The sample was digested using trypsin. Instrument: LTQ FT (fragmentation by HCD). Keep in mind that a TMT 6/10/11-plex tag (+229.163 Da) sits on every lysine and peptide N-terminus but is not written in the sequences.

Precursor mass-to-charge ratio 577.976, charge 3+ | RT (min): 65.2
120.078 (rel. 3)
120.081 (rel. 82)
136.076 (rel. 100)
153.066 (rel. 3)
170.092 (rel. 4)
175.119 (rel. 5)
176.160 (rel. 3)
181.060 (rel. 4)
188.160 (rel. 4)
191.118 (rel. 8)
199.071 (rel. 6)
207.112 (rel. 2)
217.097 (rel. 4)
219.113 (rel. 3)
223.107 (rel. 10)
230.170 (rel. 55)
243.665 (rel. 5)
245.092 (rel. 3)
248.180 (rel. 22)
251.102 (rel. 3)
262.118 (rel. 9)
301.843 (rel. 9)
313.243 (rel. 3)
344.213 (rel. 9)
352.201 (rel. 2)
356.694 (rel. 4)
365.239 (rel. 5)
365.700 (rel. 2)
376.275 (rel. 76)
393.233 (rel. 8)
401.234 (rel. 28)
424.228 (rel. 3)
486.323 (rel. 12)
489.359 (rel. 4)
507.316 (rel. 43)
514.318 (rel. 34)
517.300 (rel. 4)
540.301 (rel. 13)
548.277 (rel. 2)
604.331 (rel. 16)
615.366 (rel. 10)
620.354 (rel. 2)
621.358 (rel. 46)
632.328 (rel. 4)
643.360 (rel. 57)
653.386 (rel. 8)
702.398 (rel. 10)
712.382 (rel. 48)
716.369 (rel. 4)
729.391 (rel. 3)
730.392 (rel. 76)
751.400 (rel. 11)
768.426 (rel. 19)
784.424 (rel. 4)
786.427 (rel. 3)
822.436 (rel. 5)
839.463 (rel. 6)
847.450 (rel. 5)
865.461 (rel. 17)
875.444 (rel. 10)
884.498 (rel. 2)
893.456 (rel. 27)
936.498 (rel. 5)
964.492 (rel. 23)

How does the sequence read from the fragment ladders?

For precursor m/z 577.976 and charge 3+: neutral mass 1730.906 Da.

y series (read from the C-terminus; start 19.018, water plus a proton):
y1 376.275: +357.257 = K(+229.16)
y2 507.316: +131.041 = M
y3 621.358: +114.042 = N
y4 768.426: +147.068 = F
y5 839.463: +71.037 = A
Mass difference, last y ion to MH+: 892.45 = a gap that this step does not resolve

b series from the N-terminal end, starting value H+ (1.007):
b1 344.213: +343.206 = N with the terminal +229.16
b2 401.234: +57.021 = G
b3 514.318: +113.084 = L/I
b4 643.360: +129.042 = E
b5 730.392: +87.032 = S
b6 893.456: +163.064 = Y
b7 964.492: +71.036 = A

Peptide match NGLESYAFNMK; calc. mass 1730.907 Da. Note that the steps do not separate L from I.

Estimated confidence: 99%
Assignments:
  120.081 immonium F
  136.076 immonium Y
  191.118 int(AF-CO)
  219.113 int(AF)
  223.107 int(SY-CO)
  230.170 whole tag
  251.102 int(SY)
  262.118 int(FN)
  344.213 b1
  376.275 y1
  401.234 b2
  486.323 a3
  507.316 y2
  514.318 b3
  604.331 y3-NH3
  615.366 a4
  621.358 y3
  643.360 b4
  702.398 a5
  712.382 b5-H2O
  730.392 b5
  751.400 y4-NH3
  768.426 y4
  822.436 y5-NH3
  839.463 y5
  865.461 a6
  875.444 b6-H2O
  893.456 b6
  936.498 a7
  964.492 b7